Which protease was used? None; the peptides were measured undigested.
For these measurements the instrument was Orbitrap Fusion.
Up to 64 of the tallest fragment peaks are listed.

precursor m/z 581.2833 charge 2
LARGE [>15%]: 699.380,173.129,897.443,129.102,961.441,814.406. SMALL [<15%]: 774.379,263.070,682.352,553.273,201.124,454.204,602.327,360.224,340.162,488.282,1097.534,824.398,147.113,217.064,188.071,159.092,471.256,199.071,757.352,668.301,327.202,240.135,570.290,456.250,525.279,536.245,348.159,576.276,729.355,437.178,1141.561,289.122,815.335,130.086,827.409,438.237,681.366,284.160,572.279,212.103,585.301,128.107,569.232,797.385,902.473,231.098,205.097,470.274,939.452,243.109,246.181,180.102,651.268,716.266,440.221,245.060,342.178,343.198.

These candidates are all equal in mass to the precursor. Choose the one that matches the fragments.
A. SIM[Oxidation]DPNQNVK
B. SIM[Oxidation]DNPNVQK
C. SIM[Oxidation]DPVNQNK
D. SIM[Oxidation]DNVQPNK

A, i.e. SIM[Oxidation]DPNQNVK. Matches (b and y ions) = 10 for A, 7 for B, 7 for C and 6 for D.

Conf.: 99%
Peak labels: y(1)-H2O = 129.102, y(1)-NH3 = 130.086, y(1) = 147.113, a(2) = 173.129, b(2) = 201.124, internal PN = 212.103, internal NQ = 243.109, y(2) = 246.181, internal M[Oxidation]D = 263.070, b(3)-CH4SO = 284.160, internal PNQ = 340.162, internal QNV = 342.178, y(3)-NH3 = 343.198, b(3) = 348.159, y(3) = 360.224, internal PNQN = 454.204, y(4)-H2O = 470.274, y(4)-NH3 = 471.256, y(4) = 488.282, internal PNQNV = 553.273, prec-H2O^2 = 572.279, y(5)-NH3 = 585.301, y(5) = 602.327, y(6)-NH3 = 682.352, y(6) = 699.380, y(7)-NH3 = 797.385, y(7) = 814.406, y(8)-CH4SO = 897.443, y(8) = 961.441